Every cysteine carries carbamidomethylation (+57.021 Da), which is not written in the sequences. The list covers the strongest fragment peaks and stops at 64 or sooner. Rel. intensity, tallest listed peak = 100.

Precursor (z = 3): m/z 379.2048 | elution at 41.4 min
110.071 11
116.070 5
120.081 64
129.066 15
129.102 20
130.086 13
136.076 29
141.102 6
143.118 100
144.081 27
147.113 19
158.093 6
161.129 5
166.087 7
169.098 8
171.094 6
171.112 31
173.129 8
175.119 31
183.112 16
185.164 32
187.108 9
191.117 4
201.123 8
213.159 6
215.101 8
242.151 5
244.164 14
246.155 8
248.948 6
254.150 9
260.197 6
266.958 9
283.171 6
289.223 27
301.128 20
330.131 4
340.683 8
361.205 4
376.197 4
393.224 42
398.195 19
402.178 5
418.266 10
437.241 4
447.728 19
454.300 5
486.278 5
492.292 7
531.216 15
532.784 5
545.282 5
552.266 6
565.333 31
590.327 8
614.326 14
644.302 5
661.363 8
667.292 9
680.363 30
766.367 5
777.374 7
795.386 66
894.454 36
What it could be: {"AGLVDDFEK(me)K": "fairly confident, 90%"}
Mods: methylation on K9
Mass error: +0.4 ppm
Matched intensity: 42%
Cleavages seen: 9 of 9
From protein: ATP synthase peripheral stalk subunit d, mitochondrial (ATP5PD, O75947)
Protein positions: 64-73
Taxon: Homo sapiens
Measured neutral mass: 1134.593 Da
Stretches of unproven order: none
Labelled peaks: 120.081: imm(F); 129.066: b2; 129.102: y1-H2O; 130.086: y1-NH3; 147.113: y1; 201.123: y3-NH3^2; 242.151: b3; 283.171: y4^2; 289.223: y2; 330.131: internal VDD; 340.683: y5^2; 398.195: y6^2; 418.266: y3; 447.728: y7^2; 532.784: y9^2; 565.333: y4; 680.363: y5; 777.374: y6-H2O; 795.386: y6; 894.454: y7

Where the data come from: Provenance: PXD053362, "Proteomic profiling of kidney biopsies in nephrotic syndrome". Organism: Homo sapiens. Experimental condition: material: laser-microdissected kidney biopsy tissue (FFPE); clinical group: idiopathic nephrotic syndrome. The digestion used trypsin. Precursors were fragmented using HCD; instrument: Orbitrap Exploris 480.